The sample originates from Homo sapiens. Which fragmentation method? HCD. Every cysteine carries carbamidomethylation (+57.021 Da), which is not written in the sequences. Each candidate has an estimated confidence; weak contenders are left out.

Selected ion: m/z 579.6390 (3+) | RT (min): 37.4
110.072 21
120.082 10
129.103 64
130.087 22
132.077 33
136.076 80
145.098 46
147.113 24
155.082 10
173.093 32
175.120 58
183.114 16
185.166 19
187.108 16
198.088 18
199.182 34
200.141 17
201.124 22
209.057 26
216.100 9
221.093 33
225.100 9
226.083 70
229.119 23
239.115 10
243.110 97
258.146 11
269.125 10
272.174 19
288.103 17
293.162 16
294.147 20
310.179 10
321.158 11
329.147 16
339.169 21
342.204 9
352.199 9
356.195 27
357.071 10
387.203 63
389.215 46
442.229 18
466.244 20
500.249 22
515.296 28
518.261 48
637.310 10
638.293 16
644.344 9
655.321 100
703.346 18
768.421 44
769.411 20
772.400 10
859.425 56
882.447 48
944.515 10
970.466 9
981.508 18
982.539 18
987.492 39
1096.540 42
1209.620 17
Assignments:
* 147.113 = y1+ +K
* 389.215 = y3+ +NQ
* 518.261 = y4+ +E
* 655.321 = y5+ +H
* 882.447 = y7+ +NL
* 981.508 = y8+ +V
* 1096.540 = y9+ +D
* 1209.620 = y10+ +L
* 173.093 = b2+ +AT
* 129.103 = y1-H2O+
* 130.087 = y1-NH3+
* 258.146 = y2-NH3+
* 500.249 = y4-H2O+
* 637.310 = y5-H2O+
* 638.293 = y5-NH3+
* 155.082 = b2-H2O+
* 269.125 = b3-H2O+
* 145.098 = a2+
* 329.147 = int DVN
* 342.204 = int LLD
* 356.195 = int NQL
* 442.229 = int LDVN
* 110.072 = H immonium
Putative peptide: ATNQLLDVNLHENQK
Conf.: 99%
Mods: none; Theoretical neutral mass: 1735.8853 Da; Protein's organism: Homo sapiens